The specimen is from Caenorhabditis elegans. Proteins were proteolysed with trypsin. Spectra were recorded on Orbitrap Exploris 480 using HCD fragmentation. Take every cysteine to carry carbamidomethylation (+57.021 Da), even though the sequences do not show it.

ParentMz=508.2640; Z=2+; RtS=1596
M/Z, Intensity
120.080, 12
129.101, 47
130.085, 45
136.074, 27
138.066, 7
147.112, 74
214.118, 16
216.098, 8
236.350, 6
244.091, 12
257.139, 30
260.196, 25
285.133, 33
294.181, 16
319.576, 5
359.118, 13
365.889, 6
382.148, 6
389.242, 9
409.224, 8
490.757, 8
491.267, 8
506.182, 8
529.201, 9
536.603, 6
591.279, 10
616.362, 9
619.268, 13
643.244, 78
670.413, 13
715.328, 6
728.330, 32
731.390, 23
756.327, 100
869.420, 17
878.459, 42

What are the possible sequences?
{"HFDENLIK": "99%"}

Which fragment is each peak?
120.080: Imm-F; 129.101: y1-H2O; 130.085: y1-NH3; 147.112: y1; 216.098: internal-EN-CO; 244.091: internal-EN; 257.139: a2; 260.196: y2; 285.133: b2; 359.118: internal-DEN; 382.148: b3-H2O; 506.182: internal-FDEN; 529.201: b4; 616.362: y5; 643.244: b5; 728.330: a6; 731.390: y6; 756.327: b6; 878.459: y7

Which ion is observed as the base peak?
That peak, m/z 756.327, is b6: the first 6 residues (HFDENL), charge 1+.

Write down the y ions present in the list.
y1, y2, y5, y6 and y7.